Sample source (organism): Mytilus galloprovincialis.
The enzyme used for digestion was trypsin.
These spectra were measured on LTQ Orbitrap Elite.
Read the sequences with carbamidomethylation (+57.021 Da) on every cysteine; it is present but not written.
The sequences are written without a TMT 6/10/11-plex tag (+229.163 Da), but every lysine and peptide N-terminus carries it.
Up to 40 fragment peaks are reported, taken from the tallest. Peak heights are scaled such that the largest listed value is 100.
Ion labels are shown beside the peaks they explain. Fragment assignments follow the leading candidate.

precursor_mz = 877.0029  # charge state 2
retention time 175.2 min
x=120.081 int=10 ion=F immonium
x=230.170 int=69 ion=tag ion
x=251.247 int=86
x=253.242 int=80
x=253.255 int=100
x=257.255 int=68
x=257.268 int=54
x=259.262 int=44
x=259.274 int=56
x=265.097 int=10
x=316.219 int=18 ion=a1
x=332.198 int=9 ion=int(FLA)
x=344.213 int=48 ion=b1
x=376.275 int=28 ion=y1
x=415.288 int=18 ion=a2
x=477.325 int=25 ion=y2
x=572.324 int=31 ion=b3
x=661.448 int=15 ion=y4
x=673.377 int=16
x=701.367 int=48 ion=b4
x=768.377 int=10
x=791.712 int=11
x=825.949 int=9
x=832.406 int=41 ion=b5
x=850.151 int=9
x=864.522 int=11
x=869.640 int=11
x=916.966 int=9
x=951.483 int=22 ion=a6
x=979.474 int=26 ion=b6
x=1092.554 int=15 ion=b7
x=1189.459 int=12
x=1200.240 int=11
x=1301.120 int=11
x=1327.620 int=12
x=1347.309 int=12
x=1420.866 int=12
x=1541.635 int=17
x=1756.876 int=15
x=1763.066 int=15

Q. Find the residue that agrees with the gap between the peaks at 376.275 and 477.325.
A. Observed difference: 101.050. Matching residue: threonine (T). Residue mass: 101.048.

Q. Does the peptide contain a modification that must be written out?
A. No, there is none to report.

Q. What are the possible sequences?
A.
1. NVEEMFLAITK (very strong)

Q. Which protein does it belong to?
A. Ras-related protein Rab-35 (MGAL_10B049408, A0A8B6G941), residues 156 to 166.

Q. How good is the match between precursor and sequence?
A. The error is +0.9 ppm relative to the theoretical m/z of 877.0021.